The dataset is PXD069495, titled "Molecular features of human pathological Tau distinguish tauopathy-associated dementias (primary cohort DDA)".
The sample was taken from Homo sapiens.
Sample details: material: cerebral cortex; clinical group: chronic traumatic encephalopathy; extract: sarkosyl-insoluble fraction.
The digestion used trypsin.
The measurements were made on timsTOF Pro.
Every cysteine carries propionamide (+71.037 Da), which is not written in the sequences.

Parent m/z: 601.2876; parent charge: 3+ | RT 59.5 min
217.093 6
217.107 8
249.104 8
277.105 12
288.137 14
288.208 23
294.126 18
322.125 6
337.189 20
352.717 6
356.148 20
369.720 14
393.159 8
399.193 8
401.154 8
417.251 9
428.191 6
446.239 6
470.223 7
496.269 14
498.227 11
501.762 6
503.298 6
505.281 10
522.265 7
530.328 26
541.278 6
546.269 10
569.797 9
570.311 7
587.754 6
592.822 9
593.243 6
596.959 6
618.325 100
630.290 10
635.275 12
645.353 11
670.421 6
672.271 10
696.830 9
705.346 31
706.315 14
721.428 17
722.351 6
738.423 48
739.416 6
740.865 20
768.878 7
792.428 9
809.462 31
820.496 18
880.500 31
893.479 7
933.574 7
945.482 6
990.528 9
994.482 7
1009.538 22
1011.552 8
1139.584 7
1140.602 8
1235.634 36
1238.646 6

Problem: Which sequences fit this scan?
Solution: FCACPEEAAHALELR
Posterior probability: 0.99

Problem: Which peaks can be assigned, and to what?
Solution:
288.21,y2
294.13,a2
322.13,b2
356.15,internal PEE
369.72,y6^2
393.16,b3
417.25,y3
496.27,y9-18^2
505.28,y9^2
530.33,y4
569.80,y10^2
618.33,y11^2
635.28,internal PEEAAH
696.83,y12-17^2
705.35,y12^2
738.42,y6
740.87,y13^2
792.43,y7-17
809.46,y7
880.50,y8
1009.54,y9
1235.63,y11

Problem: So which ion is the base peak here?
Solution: The m/z 618.325 peak is y11^2, meaning the last 11 residues (PEEAAHALELR), charge 2+.